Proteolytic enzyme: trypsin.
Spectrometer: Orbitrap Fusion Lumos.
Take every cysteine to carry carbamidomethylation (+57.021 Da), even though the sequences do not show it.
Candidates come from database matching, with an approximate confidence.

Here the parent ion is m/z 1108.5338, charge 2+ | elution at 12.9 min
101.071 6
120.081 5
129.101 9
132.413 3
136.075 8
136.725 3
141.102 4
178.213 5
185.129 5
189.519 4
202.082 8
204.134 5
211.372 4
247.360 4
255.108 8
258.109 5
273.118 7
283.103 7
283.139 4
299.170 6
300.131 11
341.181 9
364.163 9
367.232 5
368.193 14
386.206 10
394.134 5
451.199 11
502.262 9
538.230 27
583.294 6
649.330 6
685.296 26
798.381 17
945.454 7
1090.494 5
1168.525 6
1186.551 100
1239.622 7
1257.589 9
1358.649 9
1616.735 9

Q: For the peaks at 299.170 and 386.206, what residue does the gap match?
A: For a gap of 87.036, the match is serine (S), with residue mass 87.032.

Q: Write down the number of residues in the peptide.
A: 22 amino acid residues.

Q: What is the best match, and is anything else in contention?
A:
- IANSLTGSNTAPGSFLFSSCGK, 99%

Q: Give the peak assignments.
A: 1186.55 (y11) | 538.23 (y5) | 685.30 (y6) | 798.38 (y7) | 368.19 (b4-H2O) | 451.20 (y4) | 386.21 (b4) | 1616.74 (y16) | 364.16 (y3) | 502.26 (internal PGSFL) | 1358.65 (y13) | 1257.59 (y12) | 129.10 (y1-H2O) | 202.08 (internal NS) | 255.11 (internal ANS-H2O) | 273.12 (internal ANS) | 945.45 (y8) | 1168.53 (y11-H2O) | 649.33 (internal PGSFLF) | 299.17 (b3) | 185.13 (b2) | 204.13 (y2) | 120.08 (imm. F)

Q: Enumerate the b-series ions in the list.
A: b2, b3 and b4.

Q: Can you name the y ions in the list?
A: y2, y3, y4, y5, y6, y7, y8, y11, y12, y13 and y16.